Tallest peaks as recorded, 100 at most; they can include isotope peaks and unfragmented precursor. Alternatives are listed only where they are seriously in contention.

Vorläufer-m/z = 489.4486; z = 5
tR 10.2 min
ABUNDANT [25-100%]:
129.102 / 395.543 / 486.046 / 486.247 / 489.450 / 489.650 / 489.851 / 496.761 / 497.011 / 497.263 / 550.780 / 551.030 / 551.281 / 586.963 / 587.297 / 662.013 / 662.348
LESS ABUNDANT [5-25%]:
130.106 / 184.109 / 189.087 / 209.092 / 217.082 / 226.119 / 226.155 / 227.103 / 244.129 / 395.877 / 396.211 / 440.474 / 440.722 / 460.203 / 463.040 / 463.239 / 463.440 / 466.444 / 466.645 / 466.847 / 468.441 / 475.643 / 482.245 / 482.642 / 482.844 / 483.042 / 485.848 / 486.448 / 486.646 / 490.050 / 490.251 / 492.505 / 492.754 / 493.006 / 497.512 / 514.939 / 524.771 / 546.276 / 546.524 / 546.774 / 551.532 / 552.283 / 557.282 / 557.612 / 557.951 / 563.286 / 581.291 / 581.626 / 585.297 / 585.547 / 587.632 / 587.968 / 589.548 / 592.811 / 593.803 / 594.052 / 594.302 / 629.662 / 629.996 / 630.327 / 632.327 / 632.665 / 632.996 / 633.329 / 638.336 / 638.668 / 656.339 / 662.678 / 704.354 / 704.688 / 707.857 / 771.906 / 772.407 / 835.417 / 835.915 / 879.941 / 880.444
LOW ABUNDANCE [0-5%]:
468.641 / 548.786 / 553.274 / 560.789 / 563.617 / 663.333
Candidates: {"DKSEPKSEKTEHRSERAETKA": "fairly high"}
PTMs: none
Formula: C99H167N33O39
Mass error: -1.3 ppm
Protein: Uncharacterized protein LOC113496134 (LOC113496134, A0A7E5VRY9)
Protein's organism: Trichoplusia ni
Observed mass: 2442.207 Da
Fragment ions: y_10++ 592.81; y_10+++ 395.54; y_12++ 707.86; y_13++ 771.91; y_13+++ 514.94; y_14+++ 557.95; y_15++ 879.94; y_15+++ 586.96; y_16+++ 629.66; y_17+++ 662.01; y_20^5 466.44; b_2+ 244.13; b_4+ 460.20; b_2-H2O+ 226.12; b_2-NH3+ 227.10; precursor-H2O^5 485.85; precursor-NH3^5 486.05; precursor^5 489.45; y_10+++ iso1 395.88; y_10+++ iso2 396.21; y_20^5 iso1 466.65; y_20^5 iso2 466.85; precursor-NH3^5 iso1 486.25; precursor-NH3^5 iso2 486.45; precursor-NH3^5 iso3 486.65; precursor^5 iso1 489.65; precursor^5 iso2 489.85; precursor^5 iso3 490.05; y_15+++ iso1 587.30; y_15+++ iso2 587.63; y_15+++ iso3 587.97; y_16+++ iso1 630.00; y_16+++ iso2 630.33; y_17+++ iso1 662.35; y_17+++ iso2 662.68; y_13++ iso1 772.41; y_15++ iso1 880.44

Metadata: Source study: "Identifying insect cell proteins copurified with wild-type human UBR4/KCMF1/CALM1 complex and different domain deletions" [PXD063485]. The analysed material came from Trichoplusia ni. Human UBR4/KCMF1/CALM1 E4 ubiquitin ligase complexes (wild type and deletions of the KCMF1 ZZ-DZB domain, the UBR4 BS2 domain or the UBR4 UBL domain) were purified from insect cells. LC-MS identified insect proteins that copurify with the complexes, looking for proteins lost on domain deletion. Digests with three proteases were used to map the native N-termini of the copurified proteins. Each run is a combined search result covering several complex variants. Experimental condition: strain: High Five cells; material: purified recombinant human UBR4/KCMF1/CALM1 complex with copurified insect proteins; extract: HisTrap affinity and size-exclusion purification. Peptides were produced with Asp-N as the protease. Recorded with HCD fragmentation (instrument: Orbitrap Exploris 480).